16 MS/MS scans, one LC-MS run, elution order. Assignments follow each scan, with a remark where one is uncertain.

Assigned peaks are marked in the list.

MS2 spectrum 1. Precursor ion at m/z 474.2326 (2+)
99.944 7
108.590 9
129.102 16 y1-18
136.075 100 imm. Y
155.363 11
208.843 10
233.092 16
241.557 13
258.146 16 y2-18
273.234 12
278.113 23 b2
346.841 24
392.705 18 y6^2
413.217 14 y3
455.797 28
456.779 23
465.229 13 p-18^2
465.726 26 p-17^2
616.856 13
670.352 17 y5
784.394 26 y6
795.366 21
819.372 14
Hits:
1. YNEKHEK (confidence 35%)
2. anything else (confidence 65%)

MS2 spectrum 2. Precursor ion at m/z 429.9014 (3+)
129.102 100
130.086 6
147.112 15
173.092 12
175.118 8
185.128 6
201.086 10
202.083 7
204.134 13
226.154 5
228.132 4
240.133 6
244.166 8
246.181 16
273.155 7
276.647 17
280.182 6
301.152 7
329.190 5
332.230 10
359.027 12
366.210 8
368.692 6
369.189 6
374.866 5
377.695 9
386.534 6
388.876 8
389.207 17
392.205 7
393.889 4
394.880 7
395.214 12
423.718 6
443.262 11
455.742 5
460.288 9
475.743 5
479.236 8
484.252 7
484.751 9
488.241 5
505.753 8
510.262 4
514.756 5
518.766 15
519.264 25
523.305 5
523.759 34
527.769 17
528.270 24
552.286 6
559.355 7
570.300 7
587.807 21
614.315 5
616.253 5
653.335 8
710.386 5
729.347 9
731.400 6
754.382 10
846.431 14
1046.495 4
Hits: unassigned

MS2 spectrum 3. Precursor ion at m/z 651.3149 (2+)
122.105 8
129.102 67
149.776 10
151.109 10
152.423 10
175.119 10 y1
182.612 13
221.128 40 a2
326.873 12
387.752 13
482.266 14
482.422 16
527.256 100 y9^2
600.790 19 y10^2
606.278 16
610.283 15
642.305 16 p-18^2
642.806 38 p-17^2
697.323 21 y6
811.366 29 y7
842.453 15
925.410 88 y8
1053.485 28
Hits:
1. TFKNNSSYQGR (confidence 99%)
Theoretical neutral mass: 1300.6160 Da
Intensity explained: 59%
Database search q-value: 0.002

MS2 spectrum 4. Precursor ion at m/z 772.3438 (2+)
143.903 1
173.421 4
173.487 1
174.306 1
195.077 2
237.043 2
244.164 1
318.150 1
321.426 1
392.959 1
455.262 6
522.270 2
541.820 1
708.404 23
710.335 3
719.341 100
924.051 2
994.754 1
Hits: not identified

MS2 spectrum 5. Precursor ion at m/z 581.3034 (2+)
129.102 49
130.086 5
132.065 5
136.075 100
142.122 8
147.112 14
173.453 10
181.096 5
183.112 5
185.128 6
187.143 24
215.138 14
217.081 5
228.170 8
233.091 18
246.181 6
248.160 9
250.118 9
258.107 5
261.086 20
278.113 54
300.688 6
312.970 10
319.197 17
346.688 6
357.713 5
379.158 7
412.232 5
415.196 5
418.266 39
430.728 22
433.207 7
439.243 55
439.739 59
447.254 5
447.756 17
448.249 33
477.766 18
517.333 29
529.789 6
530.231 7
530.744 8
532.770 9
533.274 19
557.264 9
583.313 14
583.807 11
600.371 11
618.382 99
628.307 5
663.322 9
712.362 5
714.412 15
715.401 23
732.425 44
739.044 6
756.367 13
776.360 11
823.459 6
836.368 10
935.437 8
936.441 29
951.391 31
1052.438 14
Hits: unknown

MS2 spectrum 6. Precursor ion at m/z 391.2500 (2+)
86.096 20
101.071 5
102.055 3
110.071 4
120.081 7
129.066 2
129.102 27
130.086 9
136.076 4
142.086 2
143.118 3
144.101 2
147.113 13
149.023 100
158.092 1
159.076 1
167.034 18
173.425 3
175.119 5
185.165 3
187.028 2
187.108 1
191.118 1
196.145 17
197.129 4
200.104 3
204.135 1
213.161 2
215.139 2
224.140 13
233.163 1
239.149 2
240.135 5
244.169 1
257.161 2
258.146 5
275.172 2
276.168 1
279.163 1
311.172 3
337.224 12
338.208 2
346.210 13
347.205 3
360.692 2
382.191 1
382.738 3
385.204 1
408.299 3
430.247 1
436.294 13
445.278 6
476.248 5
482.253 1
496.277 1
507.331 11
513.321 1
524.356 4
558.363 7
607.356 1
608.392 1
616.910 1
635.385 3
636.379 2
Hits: not identified

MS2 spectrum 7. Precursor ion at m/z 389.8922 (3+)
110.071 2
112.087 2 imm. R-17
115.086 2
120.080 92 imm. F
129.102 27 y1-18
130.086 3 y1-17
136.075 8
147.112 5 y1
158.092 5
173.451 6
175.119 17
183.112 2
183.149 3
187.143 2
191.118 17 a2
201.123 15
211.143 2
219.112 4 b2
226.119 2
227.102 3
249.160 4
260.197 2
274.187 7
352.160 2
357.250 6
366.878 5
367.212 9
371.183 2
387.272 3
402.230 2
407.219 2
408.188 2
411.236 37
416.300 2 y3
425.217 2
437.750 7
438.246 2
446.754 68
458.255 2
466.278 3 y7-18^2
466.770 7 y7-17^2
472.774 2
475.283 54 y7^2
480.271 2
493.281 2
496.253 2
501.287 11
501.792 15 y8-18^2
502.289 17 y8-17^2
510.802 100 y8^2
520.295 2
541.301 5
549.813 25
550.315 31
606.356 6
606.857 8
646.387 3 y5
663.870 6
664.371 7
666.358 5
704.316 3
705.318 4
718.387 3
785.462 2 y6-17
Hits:
1. FAFRETLRK (confidence 40%)
2. FAFRETIRK (confidence 40%)
3. anything else (confidence 20%)
I/L variants: identical fragment masses.

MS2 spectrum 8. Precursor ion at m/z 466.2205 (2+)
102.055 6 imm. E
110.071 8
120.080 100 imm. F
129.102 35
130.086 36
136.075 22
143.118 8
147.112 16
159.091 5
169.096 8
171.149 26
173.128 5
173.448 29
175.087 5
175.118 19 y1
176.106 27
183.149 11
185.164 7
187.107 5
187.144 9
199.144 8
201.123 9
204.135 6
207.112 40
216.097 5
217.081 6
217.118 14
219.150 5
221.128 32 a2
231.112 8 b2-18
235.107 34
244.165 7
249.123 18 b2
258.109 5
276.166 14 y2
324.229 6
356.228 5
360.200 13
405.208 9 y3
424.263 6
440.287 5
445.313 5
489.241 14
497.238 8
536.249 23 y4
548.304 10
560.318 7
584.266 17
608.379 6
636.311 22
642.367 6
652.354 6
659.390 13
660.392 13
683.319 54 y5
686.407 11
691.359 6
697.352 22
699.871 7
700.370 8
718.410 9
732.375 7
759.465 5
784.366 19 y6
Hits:
1. FTFMETR (confidence 95%)
Theoretical neutral mass: 930.4269 Da
Intensity explained: 32%
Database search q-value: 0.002
Organism: Enterocloster hominis

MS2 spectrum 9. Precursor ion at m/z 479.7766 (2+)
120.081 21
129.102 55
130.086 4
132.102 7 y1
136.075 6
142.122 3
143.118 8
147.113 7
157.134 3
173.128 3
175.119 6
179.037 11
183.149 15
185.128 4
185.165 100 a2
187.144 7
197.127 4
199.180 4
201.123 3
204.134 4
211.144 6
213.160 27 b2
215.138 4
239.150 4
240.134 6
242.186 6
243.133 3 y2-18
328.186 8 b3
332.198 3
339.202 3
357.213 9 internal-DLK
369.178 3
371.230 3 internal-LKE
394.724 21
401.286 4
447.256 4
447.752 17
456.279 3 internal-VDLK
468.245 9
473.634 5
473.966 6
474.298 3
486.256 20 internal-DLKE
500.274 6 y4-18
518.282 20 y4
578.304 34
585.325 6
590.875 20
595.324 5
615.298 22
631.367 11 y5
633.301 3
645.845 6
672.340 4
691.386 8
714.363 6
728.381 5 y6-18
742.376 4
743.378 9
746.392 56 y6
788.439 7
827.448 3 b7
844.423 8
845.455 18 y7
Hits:
1. IVDLKEEI (confidence 85%)
2. anything else (confidence 15%)
Theoretical neutral mass: 957.5383 Da
Intensity explained: 42%
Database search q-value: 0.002

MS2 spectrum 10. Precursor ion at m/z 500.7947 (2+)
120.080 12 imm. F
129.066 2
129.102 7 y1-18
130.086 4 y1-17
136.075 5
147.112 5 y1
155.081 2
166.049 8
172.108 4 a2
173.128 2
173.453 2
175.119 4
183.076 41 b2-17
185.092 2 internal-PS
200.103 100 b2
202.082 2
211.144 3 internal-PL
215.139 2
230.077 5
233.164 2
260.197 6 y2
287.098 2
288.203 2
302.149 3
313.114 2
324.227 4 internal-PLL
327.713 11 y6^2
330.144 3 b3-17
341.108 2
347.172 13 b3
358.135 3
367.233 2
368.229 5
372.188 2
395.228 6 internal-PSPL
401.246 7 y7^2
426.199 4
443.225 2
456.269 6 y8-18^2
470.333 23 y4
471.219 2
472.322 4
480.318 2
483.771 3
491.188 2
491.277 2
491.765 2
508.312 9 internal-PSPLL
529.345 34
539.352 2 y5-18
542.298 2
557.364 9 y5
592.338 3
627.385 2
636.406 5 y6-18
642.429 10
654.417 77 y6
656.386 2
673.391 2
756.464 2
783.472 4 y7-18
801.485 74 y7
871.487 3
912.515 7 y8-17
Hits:
1. AQFPSPLLK (confidence 95%)
Theoretical neutral mass: 999.5753 Da
Intensity explained: 76%
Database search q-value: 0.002
Organism: [Clostridium] asparagiforme

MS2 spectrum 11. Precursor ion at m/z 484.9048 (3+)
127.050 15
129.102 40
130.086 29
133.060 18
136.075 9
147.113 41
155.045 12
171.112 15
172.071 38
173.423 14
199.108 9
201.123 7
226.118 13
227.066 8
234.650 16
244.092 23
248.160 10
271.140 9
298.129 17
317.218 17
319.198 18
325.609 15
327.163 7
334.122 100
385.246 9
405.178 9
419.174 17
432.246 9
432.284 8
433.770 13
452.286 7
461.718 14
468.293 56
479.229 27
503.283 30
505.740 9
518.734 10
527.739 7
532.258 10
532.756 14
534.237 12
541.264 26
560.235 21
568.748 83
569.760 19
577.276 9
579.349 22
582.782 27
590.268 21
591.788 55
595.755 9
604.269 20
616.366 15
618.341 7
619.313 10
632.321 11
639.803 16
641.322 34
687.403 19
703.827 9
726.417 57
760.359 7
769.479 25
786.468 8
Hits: unassigned

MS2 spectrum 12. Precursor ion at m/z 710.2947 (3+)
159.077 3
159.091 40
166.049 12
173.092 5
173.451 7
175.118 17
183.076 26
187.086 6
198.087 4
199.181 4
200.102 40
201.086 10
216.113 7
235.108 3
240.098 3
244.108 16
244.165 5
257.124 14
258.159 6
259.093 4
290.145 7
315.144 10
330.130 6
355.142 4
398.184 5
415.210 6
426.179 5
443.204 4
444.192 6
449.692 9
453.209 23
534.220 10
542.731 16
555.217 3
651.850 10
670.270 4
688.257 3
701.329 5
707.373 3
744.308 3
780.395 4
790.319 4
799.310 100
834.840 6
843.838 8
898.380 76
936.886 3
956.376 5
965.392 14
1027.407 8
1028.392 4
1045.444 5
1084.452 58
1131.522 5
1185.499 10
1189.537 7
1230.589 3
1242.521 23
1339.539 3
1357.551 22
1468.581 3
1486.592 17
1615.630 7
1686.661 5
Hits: unknown

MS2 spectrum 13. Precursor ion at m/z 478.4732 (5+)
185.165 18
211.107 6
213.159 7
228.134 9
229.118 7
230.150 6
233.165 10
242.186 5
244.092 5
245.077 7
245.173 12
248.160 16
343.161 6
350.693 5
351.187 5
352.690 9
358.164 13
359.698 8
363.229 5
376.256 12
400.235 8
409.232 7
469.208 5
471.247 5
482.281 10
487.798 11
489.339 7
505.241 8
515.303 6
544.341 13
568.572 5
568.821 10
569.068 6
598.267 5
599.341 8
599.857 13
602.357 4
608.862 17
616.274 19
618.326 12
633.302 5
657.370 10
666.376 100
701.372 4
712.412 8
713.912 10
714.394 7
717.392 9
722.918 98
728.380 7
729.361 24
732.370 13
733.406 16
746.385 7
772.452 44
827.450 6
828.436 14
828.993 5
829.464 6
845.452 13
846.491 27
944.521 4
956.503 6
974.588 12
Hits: unknown

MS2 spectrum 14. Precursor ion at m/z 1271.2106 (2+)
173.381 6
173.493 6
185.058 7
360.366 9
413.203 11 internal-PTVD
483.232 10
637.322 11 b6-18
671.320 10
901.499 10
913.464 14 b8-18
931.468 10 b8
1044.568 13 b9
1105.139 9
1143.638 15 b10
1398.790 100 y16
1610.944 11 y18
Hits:
1. ELPTVDYILVPIGGGGLATGVSTLAK (confidence 60%)
2. anything else (confidence 40%)

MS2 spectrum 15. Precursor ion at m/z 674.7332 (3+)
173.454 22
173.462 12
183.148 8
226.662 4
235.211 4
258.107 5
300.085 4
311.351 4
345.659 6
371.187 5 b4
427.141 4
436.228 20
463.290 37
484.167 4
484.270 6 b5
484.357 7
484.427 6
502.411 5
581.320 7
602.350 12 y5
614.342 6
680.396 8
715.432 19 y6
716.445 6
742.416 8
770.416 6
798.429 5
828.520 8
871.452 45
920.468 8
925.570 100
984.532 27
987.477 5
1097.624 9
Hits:
1. GAIELVGKTPLVELVNLEK (confidence 60%)
2. anything else (confidence 40%)

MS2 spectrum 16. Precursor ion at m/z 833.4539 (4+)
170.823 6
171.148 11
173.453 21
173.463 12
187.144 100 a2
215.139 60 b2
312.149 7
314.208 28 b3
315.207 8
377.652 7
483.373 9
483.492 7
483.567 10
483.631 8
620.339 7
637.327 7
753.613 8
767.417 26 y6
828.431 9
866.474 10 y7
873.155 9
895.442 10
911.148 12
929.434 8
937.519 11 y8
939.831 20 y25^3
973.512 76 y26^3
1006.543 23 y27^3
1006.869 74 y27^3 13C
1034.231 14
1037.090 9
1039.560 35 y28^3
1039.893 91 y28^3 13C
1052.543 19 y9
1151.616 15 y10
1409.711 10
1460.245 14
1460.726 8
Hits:
1. TIVVTSDETLEALREPALQIVDAVHNVLER (confidence 90%)
Theoretical neutral mass: 3329.7831 Da
Intensity explained: 72%
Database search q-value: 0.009

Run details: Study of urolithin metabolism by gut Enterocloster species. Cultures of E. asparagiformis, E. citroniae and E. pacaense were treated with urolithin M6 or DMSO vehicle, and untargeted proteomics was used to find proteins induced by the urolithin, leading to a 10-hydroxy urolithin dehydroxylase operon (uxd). Experimental condition: material: cell lysate; treatment: vehicle (DMSO); time: 4 h. The proteins had been digested by trypsin. Instrument used: Orbitrap Fusion.